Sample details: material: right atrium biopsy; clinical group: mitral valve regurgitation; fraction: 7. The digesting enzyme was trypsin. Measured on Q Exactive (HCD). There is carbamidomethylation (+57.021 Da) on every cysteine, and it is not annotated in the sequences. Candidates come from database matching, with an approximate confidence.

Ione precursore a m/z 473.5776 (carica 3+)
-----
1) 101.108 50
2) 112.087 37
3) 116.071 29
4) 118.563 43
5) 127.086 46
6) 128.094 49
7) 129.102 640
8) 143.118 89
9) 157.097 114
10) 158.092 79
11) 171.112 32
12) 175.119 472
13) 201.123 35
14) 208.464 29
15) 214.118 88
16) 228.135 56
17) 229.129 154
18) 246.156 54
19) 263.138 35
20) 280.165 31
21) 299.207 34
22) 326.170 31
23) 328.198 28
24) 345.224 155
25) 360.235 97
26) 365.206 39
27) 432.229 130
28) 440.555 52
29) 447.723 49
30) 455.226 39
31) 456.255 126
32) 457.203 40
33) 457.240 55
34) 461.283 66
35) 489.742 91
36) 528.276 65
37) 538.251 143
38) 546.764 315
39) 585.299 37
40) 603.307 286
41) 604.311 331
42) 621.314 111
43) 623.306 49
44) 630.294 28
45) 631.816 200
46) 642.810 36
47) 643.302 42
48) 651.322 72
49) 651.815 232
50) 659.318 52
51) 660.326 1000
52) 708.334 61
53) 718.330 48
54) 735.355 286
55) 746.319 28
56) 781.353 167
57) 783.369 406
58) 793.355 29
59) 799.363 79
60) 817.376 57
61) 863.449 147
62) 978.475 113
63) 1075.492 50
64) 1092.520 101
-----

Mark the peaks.
101.108 (K immonium); 112.087 (R-NH3 immonium); 129.102 (a2); 143.118 (GL-CO internal); 157.097 (b2); 158.092 (y1-NH3); 171.112 (GL internal); 175.119 (y1); 214.118 (b3); 228.135 (LN internal); 360.235 (y3); 432.229 (y7^2); 440.555 (y12^3); 461.283 (y4); 489.742 (y8^2); 546.764 (y9^2); 603.307 (y10^2); 621.314 (y5); 623.306 (y11-NH3^2); 631.816 (y11^2); 651.322 (y12-H2O^2); 651.815 (y12-NH3^2); 660.326 (y12^2); 718.330 (y6-NH3); 735.355 (y6); 863.449 (y7); 978.475 (y8); 1075.492 (y9-NH3); 1092.520 (y9)

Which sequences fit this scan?
VGGLNDKNCTGKR
ID confidence: 0.99
Alternative assignments: nothing close